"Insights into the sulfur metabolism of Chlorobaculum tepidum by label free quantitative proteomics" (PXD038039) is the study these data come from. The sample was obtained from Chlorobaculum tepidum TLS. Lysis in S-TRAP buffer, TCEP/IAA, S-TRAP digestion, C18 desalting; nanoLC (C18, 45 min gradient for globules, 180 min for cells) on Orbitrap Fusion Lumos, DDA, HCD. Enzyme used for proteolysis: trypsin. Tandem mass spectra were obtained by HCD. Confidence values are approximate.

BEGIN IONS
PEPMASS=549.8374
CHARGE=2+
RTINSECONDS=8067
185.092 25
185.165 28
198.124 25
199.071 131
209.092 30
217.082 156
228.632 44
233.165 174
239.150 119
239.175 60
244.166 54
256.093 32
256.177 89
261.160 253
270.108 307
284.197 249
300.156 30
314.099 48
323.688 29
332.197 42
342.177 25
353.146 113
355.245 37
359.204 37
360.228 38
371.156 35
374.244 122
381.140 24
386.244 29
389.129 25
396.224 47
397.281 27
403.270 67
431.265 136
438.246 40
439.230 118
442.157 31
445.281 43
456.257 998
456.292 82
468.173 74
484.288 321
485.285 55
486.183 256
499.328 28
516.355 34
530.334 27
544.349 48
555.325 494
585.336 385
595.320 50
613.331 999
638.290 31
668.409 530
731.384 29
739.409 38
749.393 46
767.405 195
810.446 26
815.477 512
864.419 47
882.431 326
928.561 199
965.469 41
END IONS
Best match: AVLFLVPPSR (confidence 0.99)
Mods: none
Molecular formula: C53H87N13O12
Monoisotopic mass: 1097.6597 Da
Precursor error: +0.5 ppm
Backbone bonds with an ion: 6 of 9
Species: Chlorobaculum tepidum
Measured neutral mass: 1097.660 Da
Order taken from the database: A1-V2, P8-R10
Peaks accounted for: 359.204 (y3), 456.257 (y4), 555.325 (y5), 668.409 (y6), 815.477 (y7), 928.561 (y8), 284.197 (b3), 431.265 (b4), 544.349 (b5), 342.177 (y3-NH3), 438.246 (y4-H2O), 439.230 (y4-NH3), 403.270 (a4), 516.355 (a5), 360.228 (int. VLF), 374.244 (int. LFL)